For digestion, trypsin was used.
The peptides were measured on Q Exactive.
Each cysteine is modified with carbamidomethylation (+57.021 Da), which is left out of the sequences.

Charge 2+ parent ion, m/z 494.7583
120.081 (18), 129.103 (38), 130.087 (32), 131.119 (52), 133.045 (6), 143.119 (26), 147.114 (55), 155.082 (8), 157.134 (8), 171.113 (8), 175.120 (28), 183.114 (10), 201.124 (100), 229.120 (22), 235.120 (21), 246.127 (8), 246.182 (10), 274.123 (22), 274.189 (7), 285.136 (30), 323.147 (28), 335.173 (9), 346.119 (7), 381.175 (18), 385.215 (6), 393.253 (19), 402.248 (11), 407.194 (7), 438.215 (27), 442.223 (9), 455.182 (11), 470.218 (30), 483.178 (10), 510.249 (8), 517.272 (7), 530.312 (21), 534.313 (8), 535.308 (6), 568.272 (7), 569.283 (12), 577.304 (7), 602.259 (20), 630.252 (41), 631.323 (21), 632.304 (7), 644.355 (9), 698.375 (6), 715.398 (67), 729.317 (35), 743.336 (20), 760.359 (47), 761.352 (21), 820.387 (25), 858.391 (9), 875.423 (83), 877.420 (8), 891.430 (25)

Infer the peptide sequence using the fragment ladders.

Since the precursor at m/z 494.7583 has charge 2+, its neutral mass is 987.502 Da.

y ions in order from the C-terminus, measured from water plus a proton (19.018):
y1 147.114: +128.096 = K
y2 246.182: +99.068 = V
y3 393.253: +147.071 = F
y4 530.312: +137.059 = H
y5 644.355: +114.043 = N
y6 715.398: +71.043 = A
y7 875.423: +160.025 = C(+57.02)
From the last y ion to the whole peptide (MH+): 113.09 = L/I

b ladder from the N-terminus, baseline proton = 1.007:
b2 274.123: +273.116 = tentatively C(+57.02) + L/I, or S + W, order unknown
b? 743.336: +469.213 = a gap that this step does not resolve
Whole peptide (MH+, less water) minus the last b ion: 227.16 = tentatively K + V, order unknown

Matched peptide: ICANHFVK. Calculated mass: 987.496 Da. These steps cannot tell L from I.

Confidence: 0.99
Fragment ions: 875.423 is y7; 715.398 is y6; 147.114 is y1; 129.103 is y1-H2O; 130.087 is y1-NH3; 470.218 is int(ANHF); 323.147 is int(ANH); 438.215 is y7++; 274.123 is b2; 530.312 is y4; 743.336 is b6; 393.253 is y3; 120.081 is imm(F); 246.182 is y2; 483.178 is int(CANH); 644.355 is y5; 858.391 is y7-NH3; 246.127 is a2; 346.119 is int(CAN); 698.375 is y6-NH3; 133.045 is imm(C(cam))